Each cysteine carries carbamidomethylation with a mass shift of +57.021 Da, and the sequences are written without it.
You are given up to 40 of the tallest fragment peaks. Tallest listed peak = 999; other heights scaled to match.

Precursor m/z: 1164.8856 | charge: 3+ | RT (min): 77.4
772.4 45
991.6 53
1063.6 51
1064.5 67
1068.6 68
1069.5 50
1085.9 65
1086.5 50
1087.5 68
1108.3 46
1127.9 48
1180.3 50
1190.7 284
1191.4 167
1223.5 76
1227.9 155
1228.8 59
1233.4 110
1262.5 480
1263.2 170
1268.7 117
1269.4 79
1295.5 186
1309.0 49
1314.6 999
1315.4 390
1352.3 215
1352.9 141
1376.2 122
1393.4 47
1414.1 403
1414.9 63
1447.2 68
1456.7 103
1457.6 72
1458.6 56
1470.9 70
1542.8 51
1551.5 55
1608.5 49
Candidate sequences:
- FRCPETLFQPSFIGMESAGIHETTYNSIMK at M+1: 0.45
- FRCPETLFQ[Deamidated]PSFIGMESAGIHETTYNSIMK: 0.15
Either deamidation, or the instrument picked a heavier isotope.
Measured neutral mass: 3491.635 Da (M+1 peak)
Fragment annotation for the leading candidate: 1086.5 is y9; 1223.5 is y10; 991.6 is y18²⁺; 1063.6 is y28³⁺; 1068.6 is y9-H2O

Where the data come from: The protease used was trypsin. For these spectra the fragmentation method was CID. Fragment masses are of low resolution, good to about 0.5 m/z.